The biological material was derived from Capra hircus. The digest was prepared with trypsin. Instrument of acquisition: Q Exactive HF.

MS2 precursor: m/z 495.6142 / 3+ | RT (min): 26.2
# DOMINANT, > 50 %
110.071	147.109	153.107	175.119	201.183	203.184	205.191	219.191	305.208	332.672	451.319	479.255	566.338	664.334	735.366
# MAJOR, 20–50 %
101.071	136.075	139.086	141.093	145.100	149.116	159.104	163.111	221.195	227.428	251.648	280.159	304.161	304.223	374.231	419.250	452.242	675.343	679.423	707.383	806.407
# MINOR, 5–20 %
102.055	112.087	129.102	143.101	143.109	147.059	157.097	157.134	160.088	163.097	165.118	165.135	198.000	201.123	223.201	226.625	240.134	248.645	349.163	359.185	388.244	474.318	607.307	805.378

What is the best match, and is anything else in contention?
(itraq8)-C(pam)QGAALDK(itraq8)
Confidence in the match: probable

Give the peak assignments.
y(1) = 451.319, y(2) = 566.338, y(3) = 679.423, b(1) = 479.255, b(2) = 607.307, b(3) = 664.334, b(4) = 735.366, b(5) = 806.407, Q immonium = 101.071, tag ion = 305.208

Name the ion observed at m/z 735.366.
The peak at m/z 735.366 is the ion b(4), which here means the first 4 residues (CQGA), charge 1+.